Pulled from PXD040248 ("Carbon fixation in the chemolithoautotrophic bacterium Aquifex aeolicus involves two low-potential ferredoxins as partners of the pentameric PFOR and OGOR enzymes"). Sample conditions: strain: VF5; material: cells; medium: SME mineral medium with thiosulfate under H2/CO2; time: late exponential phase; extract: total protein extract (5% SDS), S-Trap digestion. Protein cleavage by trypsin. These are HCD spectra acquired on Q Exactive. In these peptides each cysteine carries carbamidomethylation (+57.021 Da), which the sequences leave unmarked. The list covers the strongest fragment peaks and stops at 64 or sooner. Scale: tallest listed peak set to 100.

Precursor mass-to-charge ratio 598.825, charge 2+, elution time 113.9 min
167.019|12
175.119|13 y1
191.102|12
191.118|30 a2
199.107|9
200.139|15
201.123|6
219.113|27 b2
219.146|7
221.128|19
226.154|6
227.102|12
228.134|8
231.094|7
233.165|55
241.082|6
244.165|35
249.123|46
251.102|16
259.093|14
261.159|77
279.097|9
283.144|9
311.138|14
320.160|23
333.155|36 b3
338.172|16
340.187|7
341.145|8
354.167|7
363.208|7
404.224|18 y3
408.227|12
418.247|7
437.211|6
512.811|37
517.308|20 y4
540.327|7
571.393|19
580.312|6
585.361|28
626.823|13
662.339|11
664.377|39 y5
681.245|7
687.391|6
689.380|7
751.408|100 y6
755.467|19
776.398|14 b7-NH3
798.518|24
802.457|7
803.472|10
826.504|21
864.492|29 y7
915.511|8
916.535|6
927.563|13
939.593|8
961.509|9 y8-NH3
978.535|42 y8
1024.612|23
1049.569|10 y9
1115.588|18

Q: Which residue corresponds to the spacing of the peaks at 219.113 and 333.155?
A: Taking the difference yields 114.042, in agreement with asparagine (N), residue mass 114.043.

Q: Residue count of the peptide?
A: Its length is 10 residues.

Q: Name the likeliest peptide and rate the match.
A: FANLSFITQR
Confidence in the match: 99%

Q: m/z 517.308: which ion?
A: Peak at m/z 517.308, assigned y4: the last 4 residues (ITQR), charge 1+.